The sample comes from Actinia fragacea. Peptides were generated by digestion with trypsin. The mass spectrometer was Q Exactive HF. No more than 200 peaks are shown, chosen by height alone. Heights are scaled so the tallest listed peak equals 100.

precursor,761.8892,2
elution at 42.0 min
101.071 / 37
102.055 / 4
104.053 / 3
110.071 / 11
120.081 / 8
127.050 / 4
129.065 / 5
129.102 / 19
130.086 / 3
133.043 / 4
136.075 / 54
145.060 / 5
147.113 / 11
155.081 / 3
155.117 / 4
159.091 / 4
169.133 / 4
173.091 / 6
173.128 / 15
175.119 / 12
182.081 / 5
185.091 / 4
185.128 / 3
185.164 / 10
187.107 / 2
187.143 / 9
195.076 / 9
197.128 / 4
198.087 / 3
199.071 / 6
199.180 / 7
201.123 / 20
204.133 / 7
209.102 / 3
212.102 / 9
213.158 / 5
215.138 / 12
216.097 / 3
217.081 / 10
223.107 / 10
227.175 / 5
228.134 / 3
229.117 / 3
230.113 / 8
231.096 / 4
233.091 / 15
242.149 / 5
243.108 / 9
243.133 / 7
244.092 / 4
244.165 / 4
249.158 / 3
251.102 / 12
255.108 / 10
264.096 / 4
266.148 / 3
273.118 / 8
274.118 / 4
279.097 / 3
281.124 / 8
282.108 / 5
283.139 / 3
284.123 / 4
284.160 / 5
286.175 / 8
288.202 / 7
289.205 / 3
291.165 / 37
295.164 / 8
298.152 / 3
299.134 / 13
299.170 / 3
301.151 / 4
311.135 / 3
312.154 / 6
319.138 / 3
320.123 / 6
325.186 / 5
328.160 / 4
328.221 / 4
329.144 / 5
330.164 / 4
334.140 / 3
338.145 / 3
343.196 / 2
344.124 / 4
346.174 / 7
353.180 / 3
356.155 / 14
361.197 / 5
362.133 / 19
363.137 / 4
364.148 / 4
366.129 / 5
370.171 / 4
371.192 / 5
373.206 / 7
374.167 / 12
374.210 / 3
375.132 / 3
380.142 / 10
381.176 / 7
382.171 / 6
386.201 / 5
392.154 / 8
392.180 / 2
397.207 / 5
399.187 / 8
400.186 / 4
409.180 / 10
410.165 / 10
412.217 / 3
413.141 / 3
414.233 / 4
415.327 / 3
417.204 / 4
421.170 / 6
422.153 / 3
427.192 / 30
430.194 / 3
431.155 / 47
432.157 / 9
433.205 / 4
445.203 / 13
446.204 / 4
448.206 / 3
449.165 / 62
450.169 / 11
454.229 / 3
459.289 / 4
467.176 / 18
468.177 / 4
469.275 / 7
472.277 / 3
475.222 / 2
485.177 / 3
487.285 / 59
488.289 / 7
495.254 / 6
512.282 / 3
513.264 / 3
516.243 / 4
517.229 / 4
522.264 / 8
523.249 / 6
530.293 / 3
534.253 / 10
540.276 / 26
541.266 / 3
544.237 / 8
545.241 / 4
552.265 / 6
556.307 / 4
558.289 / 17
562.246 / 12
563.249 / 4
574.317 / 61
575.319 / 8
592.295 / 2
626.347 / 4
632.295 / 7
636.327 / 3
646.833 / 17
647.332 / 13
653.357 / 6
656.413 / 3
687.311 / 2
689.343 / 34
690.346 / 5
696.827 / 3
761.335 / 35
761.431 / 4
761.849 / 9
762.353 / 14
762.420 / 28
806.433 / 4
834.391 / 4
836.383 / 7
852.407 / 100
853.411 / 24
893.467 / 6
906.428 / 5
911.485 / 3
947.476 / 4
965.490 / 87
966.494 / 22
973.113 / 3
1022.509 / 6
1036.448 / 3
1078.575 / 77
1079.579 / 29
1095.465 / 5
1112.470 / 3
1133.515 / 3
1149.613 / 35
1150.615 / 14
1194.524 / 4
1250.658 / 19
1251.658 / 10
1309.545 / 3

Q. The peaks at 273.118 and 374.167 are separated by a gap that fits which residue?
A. Peak-to-peak difference 101.049; matches threonine (T), residue mass 101.048.

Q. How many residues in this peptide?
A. Peptide length = 15 residues.

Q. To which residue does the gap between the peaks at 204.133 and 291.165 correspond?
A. Delta = 87.032; match: serine (S) (residue mass 87.032).

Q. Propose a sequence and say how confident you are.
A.
1) GSQTALIYDSPVSGK	confident, 99%

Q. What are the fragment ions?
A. {"101.071": "Imm-Q", "127.050": "b2-H2O", "129.102": "y1-H2O", "130.086": "y1-NH3", "136.075": "Imm-Y", "145.060": "b2", "147.113": "y1", "155.081": "internal TA-H2O", "169.133": "internal PV-CO", "173.091": "internal TA", "185.091": "internal SP", "185.128": "internal AL", "187.107": "y2-NH3", "197.128": "internal PV", "198.087": "internal SQ-H2O", "199.180": "internal LI-CO", "204.133": "y2", "212.102": "internal QT-H2O", "216.097": "internal SQ", "227.175": "internal LI", "230.113": "internal QT", "251.102": "internal YD-CO", "255.108": "b3-H2O", "266.148": "internal SPV-H2O", "273.118": "b3", "279.097": "internal YD", "283.139": "internal QTA-H2O", "284.160": "internal SPV", "286.175": "internal TAL", "291.165": "y3", "301.151": "internal QTA", "356.155": "b4-H2O", "366.129": "internal YDS", "371.192": "internal SPVS", "373.206": "y4-NH3", "374.167": "b4", "374.210": "y4-NH3 iso1", "392.180": "internal IYD", "399.187": "internal DSPV", "414.233": "internal QTAL", "427.192": "b5-H2O", "445.203": "b5", "446.204": "b5 iso1", "469.275": "y5-H2O", "487.285": "y5", "488.289": "y5 iso1", "530.293": "a6", "540.276": "b6-H2O", "556.307": "y6-H2O", "558.289": "b6", "574.317": "y6", "575.319": "y6 iso1", "653.357": "b7-H2O", "689.343": "y7", "690.346": "y7 iso1", "834.391": "y8-H2O", "852.407": "y8", "853.411": "y8 iso1", "947.476": "y9-H2O", "965.490": "y9", "966.494": "y9 iso1", "1078.575": "y10", "1079.579": "y10 iso1", "1149.613": "y11", "1150.615": "y11 iso1", "1250.658": "y12", "1251.658": "y12 iso1"}

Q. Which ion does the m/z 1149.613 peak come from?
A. m/z 1149.613: y11, the last 11 residues (ALIYDSPVSGK), charge 1+.

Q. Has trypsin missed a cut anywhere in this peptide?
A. No site was missed.

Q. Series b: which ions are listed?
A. b2, b3, b4, b5 and b6.